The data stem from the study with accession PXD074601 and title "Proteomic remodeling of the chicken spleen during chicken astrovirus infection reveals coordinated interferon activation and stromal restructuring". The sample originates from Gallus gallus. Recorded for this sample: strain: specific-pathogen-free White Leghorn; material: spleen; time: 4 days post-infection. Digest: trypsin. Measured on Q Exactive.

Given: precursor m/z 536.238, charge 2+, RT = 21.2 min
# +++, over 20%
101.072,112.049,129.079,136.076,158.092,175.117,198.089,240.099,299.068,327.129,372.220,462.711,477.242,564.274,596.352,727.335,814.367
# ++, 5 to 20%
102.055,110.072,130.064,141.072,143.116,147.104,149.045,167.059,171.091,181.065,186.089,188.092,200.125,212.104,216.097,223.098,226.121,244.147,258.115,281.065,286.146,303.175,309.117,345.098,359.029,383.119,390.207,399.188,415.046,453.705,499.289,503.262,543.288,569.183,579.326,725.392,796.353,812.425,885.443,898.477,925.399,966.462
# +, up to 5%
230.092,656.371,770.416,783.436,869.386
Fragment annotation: [(175.117, "y1 +R"), (303.175, "y2 +Q"), (390.207, "y3 +S"), (477.242, "y4 +S"), (564.274, "y5 +S"), (727.335, "y6 +Y"), (814.367, "y7 +S"), (158.092, "y1-NH3"), (286.146, "y2-NH3"), (796.353, "y7-H2O"), (925.399, "y8-NH3"), (462.711, "y8-H2O++"), (240.099, "b2-H2O"), (327.129, "b3-H2O"), (102.055, "a1"), (198.089, "internal QS-H2O"), (216.097, "internal QS"), (101.072, "imm(Q)"), (136.076, "imm(Y)")]
Sequence: [Acetyl]-SQSYSSSQR (firm)
PTMs: acetylation on the N-terminus
Bond coverage: 7 of 8
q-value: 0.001
Observed mass: 1070.461 Da
Residues the ladder does not order: S1-Q2